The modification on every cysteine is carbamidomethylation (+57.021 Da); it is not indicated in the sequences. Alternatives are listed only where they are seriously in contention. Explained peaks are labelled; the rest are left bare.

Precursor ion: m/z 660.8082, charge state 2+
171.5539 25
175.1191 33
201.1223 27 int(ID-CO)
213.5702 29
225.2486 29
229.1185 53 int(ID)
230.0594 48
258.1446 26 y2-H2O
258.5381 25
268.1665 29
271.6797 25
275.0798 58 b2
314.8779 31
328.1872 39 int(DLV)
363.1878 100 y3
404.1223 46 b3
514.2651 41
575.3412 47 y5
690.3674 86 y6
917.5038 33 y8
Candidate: CNENIDLVSEK (confidence 0.99)
Modifications: only the fixed ones | Chemical formula: C53H89N15O22S | Monoisotopic mass: 1319.6027 Da | Matched intensity: 62% | Cleavages seen: 5 of 10 | Protein match: Large ribosomal subunit protein uL24 (rplX, O67569) | Taxon: Aquifex aeolicus

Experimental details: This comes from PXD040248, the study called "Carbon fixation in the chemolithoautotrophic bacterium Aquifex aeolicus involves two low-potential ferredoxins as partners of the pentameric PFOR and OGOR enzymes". Organism: Aquifex aeolicus. Experimental condition: strain: VF5; material: cells; medium: SME mineral medium with H2/CO2 and thiosulfate; time: late exponential phase; extract: soluble fraction. For digestion, trypsin was used. Fragmentation was carried out by HCD, with Q Exactive as the instrument.